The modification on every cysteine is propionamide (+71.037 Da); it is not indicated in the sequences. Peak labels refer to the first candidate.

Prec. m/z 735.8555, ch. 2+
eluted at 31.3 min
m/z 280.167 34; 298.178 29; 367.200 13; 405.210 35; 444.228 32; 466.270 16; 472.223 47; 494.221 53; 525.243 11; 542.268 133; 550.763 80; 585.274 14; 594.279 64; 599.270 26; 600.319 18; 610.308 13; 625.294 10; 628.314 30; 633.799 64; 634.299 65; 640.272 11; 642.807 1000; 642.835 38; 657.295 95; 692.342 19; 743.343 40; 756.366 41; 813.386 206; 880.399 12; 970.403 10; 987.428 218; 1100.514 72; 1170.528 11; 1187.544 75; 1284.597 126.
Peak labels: 405.210 -> y3 | 542.268 -> y4 | 657.295 -> y5 | 756.366 -> y6 | 813.386 -> y7 | 987.428 -> y8 | 494.221 -> y8++ | 1100.514 -> y9 | 550.763 -> y9++ | 1187.544 -> y10 | 594.279 -> y10++ | 1284.597 -> y11 | 642.807 -> y11++ | 692.342 -> y12++ | 525.243 -> y4-NH3 | 640.272 -> y5-NH3 | 970.403 -> y8-NH3 | 1170.528 -> y10-NH3 | 585.274 -> y10-H2O++ | 633.799 -> y11-H2O++ | 634.299 -> y11-NH3++ | 466.270 -> b5-H2O | 280.167 -> int(PSL-H2O) | 298.178 -> int(PSL) | 444.228 -> int(LCGV) | 472.223 -> int(PSLC) | 628.314 -> int(PSLCGV)
First choice: SVPSLCGVDHTER [very high]
Chemical formula: C60H99N19O22S; Calculated mass: 1469.6933 Da; Mass error: +2.2 ppm; Intensity explained: 94%; Organism: Homo sapiens

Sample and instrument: Sample: Homo sapiens. Sample conditions: material: cerebral cortex; clinical group: chronic traumatic encephalopathy; extract: sarkosyl-insoluble fraction. The proteins were cleaved with trypsin. MS instrument: timsTOF Pro.